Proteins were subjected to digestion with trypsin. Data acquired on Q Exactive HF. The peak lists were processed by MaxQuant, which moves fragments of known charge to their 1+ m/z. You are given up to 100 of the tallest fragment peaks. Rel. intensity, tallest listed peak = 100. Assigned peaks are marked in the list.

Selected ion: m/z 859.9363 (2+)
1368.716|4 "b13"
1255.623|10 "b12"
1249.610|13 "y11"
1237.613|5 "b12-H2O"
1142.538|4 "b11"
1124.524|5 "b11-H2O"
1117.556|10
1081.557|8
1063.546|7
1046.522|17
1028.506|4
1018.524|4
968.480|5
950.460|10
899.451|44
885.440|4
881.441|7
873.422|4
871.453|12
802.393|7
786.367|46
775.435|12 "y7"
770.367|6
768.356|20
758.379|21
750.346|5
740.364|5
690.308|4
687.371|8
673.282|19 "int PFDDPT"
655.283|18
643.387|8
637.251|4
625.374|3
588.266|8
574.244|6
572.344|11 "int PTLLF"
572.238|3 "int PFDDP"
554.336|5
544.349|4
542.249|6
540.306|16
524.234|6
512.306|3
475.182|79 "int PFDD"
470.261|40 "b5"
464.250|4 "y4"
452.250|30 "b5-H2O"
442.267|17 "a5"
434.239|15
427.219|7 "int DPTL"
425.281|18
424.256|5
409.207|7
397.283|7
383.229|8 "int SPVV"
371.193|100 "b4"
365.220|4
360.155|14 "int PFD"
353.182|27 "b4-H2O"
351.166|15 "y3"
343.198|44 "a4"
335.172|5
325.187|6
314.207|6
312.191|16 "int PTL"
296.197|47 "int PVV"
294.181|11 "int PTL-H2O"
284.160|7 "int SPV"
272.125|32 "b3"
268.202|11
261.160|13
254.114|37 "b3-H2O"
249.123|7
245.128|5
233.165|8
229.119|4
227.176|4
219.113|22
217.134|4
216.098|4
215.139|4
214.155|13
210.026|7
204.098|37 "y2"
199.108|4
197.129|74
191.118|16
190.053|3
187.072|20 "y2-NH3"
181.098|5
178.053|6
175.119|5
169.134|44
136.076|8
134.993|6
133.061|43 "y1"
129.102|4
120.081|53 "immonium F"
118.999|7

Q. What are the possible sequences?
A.
  SSPVVPFDDPTLLFAN - 0.99

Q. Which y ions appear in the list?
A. y1, y2, y3, y4, y7 and y11.